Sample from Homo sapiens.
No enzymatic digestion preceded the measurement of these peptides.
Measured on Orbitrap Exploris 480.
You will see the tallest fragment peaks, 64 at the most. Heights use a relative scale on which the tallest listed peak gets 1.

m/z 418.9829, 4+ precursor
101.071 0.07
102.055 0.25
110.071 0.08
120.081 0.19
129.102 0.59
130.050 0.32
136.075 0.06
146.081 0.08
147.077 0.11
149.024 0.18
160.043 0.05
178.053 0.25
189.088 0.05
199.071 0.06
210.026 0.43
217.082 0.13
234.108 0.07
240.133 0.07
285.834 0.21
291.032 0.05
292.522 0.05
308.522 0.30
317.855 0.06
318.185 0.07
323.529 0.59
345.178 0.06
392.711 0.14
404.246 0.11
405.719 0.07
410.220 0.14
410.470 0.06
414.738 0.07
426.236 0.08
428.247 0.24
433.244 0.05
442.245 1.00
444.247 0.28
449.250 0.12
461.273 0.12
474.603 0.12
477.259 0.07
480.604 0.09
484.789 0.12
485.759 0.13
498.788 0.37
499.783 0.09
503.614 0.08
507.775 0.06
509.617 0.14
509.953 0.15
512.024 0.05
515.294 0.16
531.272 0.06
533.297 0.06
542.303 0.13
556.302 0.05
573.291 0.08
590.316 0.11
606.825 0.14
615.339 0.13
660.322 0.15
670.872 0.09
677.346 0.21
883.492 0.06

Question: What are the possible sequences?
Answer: [-17.0265]-QRKKEMVLSEKVSQ (confidence 99%)

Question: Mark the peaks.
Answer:
- y(1), 147.077
- y(2), 234.108
- y(4), 461.273
- y(5), 590.316
- y(6), 677.346
- b(6)^2+, 392.711
- b(7)^2+, 442.245
- b(8)^2+, 498.788
- b(9)^2+, 542.303
- b(10)^2+, 606.825
- b(11)^2+, 670.872
- b(12)^3+, 480.604
- b(13)^3+, 509.617
- y(1)-NH3, 130.050
- y(2)-NH3, 217.082
- y(4)-NH3, 444.247
- y(5)-NH3, 573.291
- y(6)-NH3, 660.322
- b(5)-H2O^2+, 318.185
- b(7)-H2O^2+, 433.244
- b(9)-H2O^2+, 533.297
- internal-SEK, 345.178
- Imm-Q, 101.071
- Imm-E, 102.055
- b(13)^3+ isotope, 509.953

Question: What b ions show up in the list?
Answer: b6, b7, b8, b9, b10, b11, b12 and b13.